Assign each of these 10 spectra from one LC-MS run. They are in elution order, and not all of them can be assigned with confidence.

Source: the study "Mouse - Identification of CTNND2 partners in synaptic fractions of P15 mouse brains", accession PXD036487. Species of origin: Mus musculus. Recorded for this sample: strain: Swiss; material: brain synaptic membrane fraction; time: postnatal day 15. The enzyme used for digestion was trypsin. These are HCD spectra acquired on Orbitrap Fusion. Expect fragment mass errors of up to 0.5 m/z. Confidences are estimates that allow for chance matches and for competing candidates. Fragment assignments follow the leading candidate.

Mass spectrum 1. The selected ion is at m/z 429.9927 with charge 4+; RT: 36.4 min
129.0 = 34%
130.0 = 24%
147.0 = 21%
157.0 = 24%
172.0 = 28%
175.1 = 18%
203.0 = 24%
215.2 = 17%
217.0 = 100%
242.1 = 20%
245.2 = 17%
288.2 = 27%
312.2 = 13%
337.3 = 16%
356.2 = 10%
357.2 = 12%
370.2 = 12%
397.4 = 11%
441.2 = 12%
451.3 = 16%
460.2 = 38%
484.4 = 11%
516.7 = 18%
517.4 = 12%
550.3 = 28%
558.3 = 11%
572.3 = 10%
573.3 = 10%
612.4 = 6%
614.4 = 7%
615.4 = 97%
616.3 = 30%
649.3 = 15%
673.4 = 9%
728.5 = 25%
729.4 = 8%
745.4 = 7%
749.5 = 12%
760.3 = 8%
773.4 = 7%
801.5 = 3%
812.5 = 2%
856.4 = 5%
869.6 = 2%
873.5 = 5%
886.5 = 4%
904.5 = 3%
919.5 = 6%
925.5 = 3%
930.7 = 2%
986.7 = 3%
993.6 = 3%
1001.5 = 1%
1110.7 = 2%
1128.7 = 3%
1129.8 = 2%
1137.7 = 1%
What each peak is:
147.0: y1 +K
572.3: y5
312.2: b5 2+
873.5: b7 +LH
516.7: b9 2+ +GT
673.4: b12 2+ +NLS
441.2: y4-H2O
856.4: b7-NH3
129.0: y1-H2O or b2 2+
Plausible peptides:
1. KQTQHLHGTNLSPKK	90%

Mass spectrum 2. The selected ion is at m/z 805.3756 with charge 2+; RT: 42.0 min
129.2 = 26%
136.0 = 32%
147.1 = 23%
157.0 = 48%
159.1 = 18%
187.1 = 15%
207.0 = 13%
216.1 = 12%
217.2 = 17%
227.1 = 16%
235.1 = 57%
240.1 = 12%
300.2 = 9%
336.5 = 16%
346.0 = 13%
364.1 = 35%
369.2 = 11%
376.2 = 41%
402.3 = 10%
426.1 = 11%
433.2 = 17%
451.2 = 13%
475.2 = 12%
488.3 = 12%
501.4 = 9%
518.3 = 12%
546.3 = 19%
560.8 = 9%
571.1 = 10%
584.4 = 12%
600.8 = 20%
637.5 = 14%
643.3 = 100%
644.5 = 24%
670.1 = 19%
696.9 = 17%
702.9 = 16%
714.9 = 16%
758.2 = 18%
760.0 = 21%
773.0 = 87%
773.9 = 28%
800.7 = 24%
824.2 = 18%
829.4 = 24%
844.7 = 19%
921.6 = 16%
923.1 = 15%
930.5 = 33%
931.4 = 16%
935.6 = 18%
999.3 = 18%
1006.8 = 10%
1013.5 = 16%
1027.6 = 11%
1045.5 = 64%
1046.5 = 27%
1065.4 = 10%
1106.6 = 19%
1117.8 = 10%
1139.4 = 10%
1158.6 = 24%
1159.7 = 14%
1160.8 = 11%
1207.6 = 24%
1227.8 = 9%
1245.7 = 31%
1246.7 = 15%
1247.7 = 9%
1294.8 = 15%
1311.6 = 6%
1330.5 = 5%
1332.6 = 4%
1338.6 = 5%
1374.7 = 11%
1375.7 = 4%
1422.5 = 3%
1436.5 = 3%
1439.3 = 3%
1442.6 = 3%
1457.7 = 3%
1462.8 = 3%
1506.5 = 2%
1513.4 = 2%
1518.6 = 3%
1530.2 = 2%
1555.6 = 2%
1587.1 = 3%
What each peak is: no ion series assigned
Plausible peptides: no reliable match

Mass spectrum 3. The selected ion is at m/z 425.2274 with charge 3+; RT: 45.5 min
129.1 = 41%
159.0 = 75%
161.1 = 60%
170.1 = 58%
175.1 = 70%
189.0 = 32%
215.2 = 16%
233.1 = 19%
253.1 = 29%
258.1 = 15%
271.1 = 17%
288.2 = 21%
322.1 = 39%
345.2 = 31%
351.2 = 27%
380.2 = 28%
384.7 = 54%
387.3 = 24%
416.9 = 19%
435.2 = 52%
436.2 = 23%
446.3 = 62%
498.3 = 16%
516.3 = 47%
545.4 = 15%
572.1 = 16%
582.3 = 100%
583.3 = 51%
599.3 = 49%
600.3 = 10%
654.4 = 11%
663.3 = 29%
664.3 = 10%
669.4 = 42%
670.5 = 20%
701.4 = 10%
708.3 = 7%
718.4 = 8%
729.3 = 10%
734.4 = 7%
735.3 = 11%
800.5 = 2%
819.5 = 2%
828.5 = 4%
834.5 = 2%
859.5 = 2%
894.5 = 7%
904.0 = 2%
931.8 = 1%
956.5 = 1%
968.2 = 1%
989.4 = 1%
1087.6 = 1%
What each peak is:
175.1: y1 +R
288.2: y2 +L
345.2: y3 +G
446.3: y4 +T
545.4: y5 +V
708.3: y6 +Y
894.5: y7 +W
516.3: y8 2+ +H
380.2: b3 +LEH
729.3: b5 +WY
828.5: b6 +V
271.1: y2-NH3
215.2: a2
800.5: a6
159.0: W immonium
Plausible peptides:
1. LEHWYVTGLR	99%

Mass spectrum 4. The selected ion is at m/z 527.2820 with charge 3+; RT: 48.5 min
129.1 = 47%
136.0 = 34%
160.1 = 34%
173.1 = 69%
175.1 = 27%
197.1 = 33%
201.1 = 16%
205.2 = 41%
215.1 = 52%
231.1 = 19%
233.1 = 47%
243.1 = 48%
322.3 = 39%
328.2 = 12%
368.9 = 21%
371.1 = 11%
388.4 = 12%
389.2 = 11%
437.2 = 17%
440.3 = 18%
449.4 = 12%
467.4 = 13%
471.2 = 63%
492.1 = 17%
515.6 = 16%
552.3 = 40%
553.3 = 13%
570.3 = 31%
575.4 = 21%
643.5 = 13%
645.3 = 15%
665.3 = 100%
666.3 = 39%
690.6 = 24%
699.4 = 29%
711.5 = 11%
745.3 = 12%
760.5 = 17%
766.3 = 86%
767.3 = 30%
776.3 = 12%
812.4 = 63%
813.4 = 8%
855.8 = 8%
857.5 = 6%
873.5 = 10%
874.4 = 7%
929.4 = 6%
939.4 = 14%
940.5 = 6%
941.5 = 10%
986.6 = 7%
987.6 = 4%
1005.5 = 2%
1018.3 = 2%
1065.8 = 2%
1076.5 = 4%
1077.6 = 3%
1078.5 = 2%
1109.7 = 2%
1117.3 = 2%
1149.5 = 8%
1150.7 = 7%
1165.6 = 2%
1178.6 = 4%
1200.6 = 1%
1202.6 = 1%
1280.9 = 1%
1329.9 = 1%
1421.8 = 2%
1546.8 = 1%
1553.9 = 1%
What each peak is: no ion series assigned
Plausible peptides: no confident match

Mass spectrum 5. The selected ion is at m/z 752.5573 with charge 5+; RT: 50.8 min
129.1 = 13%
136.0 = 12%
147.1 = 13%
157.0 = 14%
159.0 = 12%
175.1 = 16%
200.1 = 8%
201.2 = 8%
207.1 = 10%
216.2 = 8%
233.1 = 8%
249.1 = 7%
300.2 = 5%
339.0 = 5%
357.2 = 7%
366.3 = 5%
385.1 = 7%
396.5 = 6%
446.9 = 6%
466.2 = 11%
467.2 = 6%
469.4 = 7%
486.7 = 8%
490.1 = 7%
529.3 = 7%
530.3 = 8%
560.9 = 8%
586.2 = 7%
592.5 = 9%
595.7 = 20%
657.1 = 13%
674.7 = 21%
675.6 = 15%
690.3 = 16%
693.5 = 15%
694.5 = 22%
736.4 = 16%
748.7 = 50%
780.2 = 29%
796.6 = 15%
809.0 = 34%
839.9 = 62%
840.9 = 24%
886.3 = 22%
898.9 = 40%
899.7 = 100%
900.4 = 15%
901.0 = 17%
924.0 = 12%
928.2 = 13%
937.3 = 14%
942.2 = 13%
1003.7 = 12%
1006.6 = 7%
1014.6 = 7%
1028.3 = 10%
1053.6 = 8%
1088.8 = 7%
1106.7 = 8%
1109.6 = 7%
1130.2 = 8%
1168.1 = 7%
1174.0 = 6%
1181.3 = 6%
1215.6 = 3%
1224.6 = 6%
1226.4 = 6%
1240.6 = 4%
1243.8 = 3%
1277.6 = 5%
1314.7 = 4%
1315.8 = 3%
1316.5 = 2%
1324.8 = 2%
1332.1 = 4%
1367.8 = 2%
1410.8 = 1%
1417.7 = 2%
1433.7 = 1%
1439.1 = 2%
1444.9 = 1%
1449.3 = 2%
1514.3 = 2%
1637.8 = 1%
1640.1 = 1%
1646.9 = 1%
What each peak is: no ion series assigned
Plausible peptides: no confident match

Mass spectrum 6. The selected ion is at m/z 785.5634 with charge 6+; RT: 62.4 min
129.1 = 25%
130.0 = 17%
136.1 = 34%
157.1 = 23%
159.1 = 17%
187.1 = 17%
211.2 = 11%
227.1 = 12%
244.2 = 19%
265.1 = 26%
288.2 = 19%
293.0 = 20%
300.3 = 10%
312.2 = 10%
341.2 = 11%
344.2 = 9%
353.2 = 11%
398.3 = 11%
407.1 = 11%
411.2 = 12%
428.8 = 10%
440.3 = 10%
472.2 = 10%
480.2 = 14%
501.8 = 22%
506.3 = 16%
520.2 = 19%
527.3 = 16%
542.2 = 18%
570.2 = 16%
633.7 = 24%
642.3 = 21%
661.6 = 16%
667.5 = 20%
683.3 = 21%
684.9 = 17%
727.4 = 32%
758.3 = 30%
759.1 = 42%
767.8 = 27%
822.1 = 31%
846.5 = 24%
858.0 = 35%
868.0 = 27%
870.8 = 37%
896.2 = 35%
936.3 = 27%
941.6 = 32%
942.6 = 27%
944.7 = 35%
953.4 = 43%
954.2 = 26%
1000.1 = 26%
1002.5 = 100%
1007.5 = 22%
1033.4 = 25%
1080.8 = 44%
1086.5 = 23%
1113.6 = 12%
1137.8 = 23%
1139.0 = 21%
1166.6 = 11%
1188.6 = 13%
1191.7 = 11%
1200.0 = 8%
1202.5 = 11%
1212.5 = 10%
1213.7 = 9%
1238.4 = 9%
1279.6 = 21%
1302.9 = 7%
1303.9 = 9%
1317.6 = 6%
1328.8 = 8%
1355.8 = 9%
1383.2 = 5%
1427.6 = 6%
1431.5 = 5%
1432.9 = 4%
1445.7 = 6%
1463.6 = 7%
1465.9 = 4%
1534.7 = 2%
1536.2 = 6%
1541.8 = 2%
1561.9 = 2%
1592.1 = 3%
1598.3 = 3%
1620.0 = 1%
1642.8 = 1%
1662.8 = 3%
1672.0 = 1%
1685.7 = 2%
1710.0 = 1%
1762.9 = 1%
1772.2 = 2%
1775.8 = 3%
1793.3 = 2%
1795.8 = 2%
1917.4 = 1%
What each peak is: no ion series assigned
Plausible peptides: none found

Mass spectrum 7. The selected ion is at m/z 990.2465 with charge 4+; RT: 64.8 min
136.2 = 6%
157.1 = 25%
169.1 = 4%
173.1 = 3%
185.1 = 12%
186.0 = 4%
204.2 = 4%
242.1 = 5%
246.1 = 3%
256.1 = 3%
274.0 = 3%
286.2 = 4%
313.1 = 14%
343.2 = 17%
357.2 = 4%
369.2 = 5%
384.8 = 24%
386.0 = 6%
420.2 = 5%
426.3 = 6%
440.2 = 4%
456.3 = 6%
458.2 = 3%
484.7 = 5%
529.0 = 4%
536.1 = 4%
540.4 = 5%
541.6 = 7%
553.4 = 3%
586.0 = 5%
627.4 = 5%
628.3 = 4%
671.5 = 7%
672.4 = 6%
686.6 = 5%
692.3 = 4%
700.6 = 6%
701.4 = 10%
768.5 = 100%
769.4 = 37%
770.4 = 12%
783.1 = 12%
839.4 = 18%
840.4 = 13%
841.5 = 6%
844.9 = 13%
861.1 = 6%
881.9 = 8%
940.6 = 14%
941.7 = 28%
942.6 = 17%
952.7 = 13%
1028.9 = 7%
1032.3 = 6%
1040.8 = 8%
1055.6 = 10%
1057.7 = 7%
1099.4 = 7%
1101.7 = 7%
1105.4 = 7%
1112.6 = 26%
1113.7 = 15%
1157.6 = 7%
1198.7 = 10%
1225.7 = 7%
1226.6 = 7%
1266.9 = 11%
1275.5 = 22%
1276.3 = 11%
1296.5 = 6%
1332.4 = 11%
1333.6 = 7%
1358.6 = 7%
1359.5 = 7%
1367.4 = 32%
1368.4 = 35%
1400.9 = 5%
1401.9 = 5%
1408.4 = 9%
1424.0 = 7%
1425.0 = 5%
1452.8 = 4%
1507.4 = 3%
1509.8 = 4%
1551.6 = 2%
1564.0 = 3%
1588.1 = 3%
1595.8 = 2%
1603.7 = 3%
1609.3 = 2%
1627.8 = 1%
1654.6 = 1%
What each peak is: no ion series assigned
Plausible peptides: no confident match

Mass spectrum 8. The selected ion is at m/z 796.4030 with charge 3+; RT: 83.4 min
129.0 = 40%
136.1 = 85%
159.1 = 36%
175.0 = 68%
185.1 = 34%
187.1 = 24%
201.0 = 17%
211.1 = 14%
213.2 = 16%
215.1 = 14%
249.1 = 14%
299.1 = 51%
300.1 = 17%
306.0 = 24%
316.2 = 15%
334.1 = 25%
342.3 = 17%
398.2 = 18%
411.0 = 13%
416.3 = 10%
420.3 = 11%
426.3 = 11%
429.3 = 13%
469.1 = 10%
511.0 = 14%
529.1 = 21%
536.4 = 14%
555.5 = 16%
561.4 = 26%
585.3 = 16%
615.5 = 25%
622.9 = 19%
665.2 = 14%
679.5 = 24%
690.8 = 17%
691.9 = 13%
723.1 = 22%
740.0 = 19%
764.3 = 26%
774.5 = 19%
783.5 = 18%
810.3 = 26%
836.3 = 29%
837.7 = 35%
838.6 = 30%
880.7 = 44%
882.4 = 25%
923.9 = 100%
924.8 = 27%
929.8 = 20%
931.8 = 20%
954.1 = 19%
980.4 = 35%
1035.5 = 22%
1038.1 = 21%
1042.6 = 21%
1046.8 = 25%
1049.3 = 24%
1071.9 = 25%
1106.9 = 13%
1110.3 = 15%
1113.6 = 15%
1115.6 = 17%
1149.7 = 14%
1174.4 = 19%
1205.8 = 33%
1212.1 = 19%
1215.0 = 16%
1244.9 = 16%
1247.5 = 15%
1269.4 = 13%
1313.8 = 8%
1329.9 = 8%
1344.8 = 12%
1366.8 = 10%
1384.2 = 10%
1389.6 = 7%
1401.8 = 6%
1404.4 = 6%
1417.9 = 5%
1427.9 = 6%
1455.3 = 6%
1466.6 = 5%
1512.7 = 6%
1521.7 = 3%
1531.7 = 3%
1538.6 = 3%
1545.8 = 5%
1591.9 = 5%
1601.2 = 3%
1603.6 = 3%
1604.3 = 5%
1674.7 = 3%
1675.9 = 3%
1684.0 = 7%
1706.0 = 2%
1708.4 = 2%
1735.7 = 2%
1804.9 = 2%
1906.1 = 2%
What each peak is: no ion series assigned
Plausible peptides: none found

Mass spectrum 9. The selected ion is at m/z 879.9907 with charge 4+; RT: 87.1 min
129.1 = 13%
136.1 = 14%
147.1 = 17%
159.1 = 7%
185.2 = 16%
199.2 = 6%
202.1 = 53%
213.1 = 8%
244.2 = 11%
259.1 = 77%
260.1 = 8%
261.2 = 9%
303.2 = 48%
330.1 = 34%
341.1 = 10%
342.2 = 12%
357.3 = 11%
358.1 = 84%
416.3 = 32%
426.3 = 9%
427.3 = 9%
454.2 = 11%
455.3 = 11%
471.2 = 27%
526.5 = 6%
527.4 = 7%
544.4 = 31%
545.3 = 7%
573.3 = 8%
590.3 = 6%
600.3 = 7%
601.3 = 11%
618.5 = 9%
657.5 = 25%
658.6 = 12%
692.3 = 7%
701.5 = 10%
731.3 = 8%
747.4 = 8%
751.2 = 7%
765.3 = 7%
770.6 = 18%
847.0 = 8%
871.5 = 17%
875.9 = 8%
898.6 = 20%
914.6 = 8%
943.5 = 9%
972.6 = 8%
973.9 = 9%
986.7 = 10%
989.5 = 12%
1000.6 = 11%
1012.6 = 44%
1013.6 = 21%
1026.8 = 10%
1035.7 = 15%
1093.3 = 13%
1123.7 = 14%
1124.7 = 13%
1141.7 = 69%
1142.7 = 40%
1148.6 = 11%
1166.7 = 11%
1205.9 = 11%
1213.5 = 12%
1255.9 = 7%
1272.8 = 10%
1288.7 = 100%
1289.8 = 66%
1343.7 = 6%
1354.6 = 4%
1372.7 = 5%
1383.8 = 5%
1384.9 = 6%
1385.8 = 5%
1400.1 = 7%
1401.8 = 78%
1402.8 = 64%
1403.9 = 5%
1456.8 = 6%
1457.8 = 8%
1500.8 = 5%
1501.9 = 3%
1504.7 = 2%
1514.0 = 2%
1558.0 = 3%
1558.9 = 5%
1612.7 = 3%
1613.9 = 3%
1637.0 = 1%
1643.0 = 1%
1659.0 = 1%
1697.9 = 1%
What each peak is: no ion series assigned
Plausible peptides: not identified

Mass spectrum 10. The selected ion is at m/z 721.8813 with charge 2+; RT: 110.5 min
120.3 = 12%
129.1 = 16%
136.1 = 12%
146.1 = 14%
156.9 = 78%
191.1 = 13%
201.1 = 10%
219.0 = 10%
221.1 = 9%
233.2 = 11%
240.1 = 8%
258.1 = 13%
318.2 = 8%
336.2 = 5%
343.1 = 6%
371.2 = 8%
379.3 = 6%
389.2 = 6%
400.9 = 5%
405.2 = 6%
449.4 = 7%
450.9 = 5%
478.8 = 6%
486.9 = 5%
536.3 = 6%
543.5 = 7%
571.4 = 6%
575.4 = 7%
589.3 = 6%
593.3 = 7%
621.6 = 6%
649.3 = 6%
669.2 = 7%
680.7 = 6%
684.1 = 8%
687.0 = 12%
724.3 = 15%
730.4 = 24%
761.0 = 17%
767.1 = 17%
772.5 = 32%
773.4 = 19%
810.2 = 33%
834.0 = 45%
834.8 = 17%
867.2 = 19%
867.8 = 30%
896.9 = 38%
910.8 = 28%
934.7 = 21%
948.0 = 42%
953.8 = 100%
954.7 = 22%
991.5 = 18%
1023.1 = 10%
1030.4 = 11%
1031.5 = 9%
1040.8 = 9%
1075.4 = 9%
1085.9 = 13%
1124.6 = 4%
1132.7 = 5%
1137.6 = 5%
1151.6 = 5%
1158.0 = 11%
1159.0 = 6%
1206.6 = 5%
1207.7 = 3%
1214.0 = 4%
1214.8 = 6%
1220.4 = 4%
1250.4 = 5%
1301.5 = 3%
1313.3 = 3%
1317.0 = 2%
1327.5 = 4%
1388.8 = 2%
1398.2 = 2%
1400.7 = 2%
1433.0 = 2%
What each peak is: no ion series assigned
Plausible peptides: no reliable match